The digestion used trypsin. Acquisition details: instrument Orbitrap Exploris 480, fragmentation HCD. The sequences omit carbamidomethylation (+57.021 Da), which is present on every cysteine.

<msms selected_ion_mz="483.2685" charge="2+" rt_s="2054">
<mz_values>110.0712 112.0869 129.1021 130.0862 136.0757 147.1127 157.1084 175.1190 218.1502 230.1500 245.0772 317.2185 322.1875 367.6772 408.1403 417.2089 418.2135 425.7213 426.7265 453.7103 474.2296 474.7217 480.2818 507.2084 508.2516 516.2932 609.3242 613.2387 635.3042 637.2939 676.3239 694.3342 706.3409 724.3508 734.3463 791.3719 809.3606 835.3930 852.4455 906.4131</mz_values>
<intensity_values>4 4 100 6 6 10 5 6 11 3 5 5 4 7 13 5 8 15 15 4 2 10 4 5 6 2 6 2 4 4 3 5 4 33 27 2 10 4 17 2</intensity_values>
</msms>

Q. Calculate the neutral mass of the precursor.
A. 964.522 Da = 2 × (m/z − 1.00728).

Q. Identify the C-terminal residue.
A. Residue: lysine (K).

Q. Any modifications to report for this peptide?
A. None to report.

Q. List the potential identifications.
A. IKDEYVAK [almost certain, 99%]

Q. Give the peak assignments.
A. 129.10 y1-H2O | 130.09 y1-NH3 | 136.08 immonium Y | 147.11 y1 | 218.15 y2 | 317.22 y3 | 408.14 internal DEY | 418.21 y7-NH3++ | 426.73 y7++ | 480.28 y4 | 507.21 internal DEYV | 609.32 y5 | 706.34 y6-H2O | 724.35 y6 | 852.45 y7

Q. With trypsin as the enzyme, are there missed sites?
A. 1 altogether: after K2.

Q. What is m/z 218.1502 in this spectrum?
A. Ion: y2. m/z: 218.1502. Corresponds to the last 2 residues (AK), charge 1+.

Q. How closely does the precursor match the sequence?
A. The deviation from the calculated m/z of 483.2687 is -0.5 ppm.

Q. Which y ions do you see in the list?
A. y1, y2, y3, y4, y5, y6 and y7.